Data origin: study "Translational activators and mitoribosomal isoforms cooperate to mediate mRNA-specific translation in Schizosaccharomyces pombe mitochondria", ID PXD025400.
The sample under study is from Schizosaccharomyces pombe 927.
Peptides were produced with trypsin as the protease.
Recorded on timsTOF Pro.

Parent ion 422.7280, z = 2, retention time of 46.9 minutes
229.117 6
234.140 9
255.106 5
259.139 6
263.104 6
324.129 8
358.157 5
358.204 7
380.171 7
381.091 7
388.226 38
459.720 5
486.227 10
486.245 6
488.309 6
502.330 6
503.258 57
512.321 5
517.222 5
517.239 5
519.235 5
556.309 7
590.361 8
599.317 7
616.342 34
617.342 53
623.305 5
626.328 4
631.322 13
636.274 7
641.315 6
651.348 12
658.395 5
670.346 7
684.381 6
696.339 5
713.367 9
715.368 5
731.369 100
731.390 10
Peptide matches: {"IDIDVNR": 0.90, "LDLAQER": 0.05}
The fragments do not clearly separate these candidates.
Modified residues: none | Formula: C35H61N11O13 | Theoretical neutral mass: 843.4450 Da | Error: -4.2 ppm | Share of listed intensity explained: 52% | Bond coverage: 5 of 6 | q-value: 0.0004 | Taxon: Schizosaccharomyces pombe | Measured neutral mass: 843.441 Da
Labelled peaks, taking the likeliest candidate:
731.37  y6+
503.26  y4+
388.23  y3+
616.34  y5+
486.23  y4-NH3+
713.37  y6-H2O+
670.35  b6+
599.32  y5-NH3+
229.12  b2+